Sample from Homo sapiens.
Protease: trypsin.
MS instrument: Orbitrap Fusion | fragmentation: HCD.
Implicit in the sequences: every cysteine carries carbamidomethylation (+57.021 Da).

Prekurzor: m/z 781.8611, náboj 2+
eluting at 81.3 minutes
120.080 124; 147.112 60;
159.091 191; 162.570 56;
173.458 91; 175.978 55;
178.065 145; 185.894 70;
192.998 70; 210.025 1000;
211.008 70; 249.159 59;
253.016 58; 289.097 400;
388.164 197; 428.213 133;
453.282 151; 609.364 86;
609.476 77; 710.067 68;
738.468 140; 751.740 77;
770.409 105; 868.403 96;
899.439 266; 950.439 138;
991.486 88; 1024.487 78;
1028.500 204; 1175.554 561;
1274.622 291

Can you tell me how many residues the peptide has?
The peptide is 13 residues long.

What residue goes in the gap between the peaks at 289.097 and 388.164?
Observed 99.067, residue mass 99.068, matched to valine (V).

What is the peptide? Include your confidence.
1. CQVFEETQIGGER[Label:13C(6)15N(4)] [99%]

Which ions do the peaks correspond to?
y10 at 1175.554 | b2 at 289.097 | y11 at 1274.622 | y8 at 899.439 | y9 at 1028.500 | b3 at 388.164 | y4 at 428.213 | immonium F at 120.080 | y7 at 770.409

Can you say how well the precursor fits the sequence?
By calculation the m/z is 781.8608, which means an error of +0.4 ppm.

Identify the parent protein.
T-complex protein 1 subunit eta (CCT7, Q99832), residues 345 to 357.

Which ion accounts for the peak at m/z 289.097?
m/z 289.097, ion b2, the first 2 residues (CQ), charge 1+.